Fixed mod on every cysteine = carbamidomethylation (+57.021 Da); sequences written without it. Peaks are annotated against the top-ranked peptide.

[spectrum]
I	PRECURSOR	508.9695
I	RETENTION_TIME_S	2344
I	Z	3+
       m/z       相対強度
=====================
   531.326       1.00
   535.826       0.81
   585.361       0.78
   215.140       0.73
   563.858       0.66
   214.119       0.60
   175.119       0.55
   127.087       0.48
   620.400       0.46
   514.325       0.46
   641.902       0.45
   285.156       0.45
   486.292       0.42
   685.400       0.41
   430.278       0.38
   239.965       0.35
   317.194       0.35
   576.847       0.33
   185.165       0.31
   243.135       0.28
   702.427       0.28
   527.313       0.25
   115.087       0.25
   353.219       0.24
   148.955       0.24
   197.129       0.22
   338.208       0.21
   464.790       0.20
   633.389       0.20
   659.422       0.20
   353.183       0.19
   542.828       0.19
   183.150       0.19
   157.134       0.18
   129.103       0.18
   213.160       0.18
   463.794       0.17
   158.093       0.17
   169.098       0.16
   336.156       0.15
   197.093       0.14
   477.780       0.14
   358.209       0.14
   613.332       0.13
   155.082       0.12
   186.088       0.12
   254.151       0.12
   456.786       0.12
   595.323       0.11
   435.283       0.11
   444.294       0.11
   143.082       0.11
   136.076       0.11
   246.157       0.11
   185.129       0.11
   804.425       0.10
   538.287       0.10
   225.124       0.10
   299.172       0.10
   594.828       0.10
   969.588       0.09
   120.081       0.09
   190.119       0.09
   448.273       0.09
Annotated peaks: 175.119: y1 +R, 246.157: y2 +A, 317.194: y3 +A, 430.278: y4 +L, 531.326: y5 +T, 702.427: y6 +K[Carbamyl], 456.786: y8(2+) +PI, 969.588: y9 +G, 214.119: b2 +VN, 285.156: b3 +A, 613.332: b7, 158.093: y1-17, 685.400: y6-17, 448.273: y8-17(2+), 197.093: b2-17, 595.323: b7-18, 299.172: internal-NAI
Rank 1: VNAISAGPIK[Carbamyl]TLAAR 90%
Modifications: carbamylation on K10
Backbone bonds with an ion: 10 of 14
Protein: Enoyl-[acyl-carrier-protein] reductase [NADH] (fabI, A0A0S4KR41)
Residues: 182-196
Order not fixed by the main ion series: V1-N2, I4-A6, P8-I9

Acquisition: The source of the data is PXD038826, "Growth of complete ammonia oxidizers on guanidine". Sample from Candidatus Nitrospira inopinata. Proteins were subjected to digestion with trypsin. How were the spectra acquired? On Q Exactive HF, using HCD.